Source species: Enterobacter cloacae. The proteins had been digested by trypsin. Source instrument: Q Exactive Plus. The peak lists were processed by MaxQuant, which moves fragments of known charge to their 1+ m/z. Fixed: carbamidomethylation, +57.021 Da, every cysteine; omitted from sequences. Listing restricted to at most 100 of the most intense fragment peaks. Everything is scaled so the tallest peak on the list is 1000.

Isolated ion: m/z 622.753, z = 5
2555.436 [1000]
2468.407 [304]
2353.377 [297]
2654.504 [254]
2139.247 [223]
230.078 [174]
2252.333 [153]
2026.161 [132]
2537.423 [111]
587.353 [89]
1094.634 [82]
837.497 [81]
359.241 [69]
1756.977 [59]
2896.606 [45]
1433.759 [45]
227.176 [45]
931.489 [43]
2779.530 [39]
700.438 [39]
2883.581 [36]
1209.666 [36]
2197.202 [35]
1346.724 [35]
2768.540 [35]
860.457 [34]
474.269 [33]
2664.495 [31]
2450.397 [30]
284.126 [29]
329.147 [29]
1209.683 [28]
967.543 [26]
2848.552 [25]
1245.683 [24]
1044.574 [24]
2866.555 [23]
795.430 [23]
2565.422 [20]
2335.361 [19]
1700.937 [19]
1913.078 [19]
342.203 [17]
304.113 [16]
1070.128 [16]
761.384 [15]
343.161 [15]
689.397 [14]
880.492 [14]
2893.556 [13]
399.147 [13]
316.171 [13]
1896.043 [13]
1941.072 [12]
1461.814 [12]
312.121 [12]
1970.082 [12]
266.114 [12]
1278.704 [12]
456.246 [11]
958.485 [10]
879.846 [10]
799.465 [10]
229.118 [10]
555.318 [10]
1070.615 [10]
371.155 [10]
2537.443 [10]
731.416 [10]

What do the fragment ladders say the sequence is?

The precursor at m/z 622.753 with charge 5+ has a neutral mass of 3108.729 Da.

Reading the y ions from the C-terminus, with water plus a proton (19.018) as the start:
y? 359.241: +340.223 = an open gap
y? 474.269: +115.028 = D
y? 587.353: +113.084 = L/I
y? 700.438: +113.085 = L/I
y? 837.497: +137.059 = H
y? 1094.634: +257.137 = tentatively E + K, or R + T, order unknown
y? 1209.666: +115.032 = D
y? 1346.724: +137.058 = H
y? 1433.759: +87.035 = S
y? 1756.977: +323.218 = an open gap
y? 1913.078: +156.101 = R
y? 2026.161: +113.083 = L/I
y? 2139.247: +113.086 = L/I
y? 2252.333: +113.086 = L/I
y? 2353.377: +101.044 = T
y? 2468.407: +115.030 = D
y? 2555.436: +87.029 = S
y? 2654.504: +99.068 = V
y? 2768.540: +114.036 = N
y? 2883.581: +115.041 = D
MH+ - last y ion: 226.15 = tentatively L/I + L/I

From a start of one proton (1.007), the b ions read from the N-terminal end:
b2 227.176: +226.169 = tentatively L/I + L/I
b3 342.203: +115.027 = D
b4 456.246: +114.043 = N
b5 555.318: +99.072 = V

From these steps alone: <gap 226.169>DNVSDTLLLR<gap 323.218>SHD<gap 257.137>HLLD<gap 340.223>. L is written for L/I.

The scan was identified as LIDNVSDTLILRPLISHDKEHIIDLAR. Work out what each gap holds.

Gap 226.169 -> LI (226.168)
Gap 323.218 -> PLI (323.221)
Gap 257.137 -> KE (257.138)
Gap 340.223 -> LAR (340.222)
Peptide mass: 3108.730 Da (calculated).

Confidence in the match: confident
Fragment assignments: 359.24 [y3+], 474.27 [y4+], 587.35 [y5+], 700.44 [y6+], 837.50 [y7+], 1094.63 [y9+], 1209.67 [y10+], 1346.72 [y11+], 1433.76 [y12+], 1756.98 [y15+], 1913.08 [y16+], 2026.16 [y17+], 2139.25 [y18+], 1070.13 [y18++], 2252.33 [y19+], 2353.38 [y20+], 2468.41 [y21+], 2555.44 [y22+], 2654.50 [y23+], 2768.54 [y24+], 2883.58 [y25+], 227.18 [b2+], 342.20 [b3+], 456.25 [b4+], 555.32 [b5+], 1896.04 [y16-NH3+], 2335.36 [y20-H2O+], 2450.40 [y21-H2O+], 2537.42 [y22-H2O+], 2866.56 [y25-NH3+], 229.12 [internal ID], 230.08 [internal DN], 304.11 [internal SDT], 329.15 [internal DNV], 343.16 [internal IDN]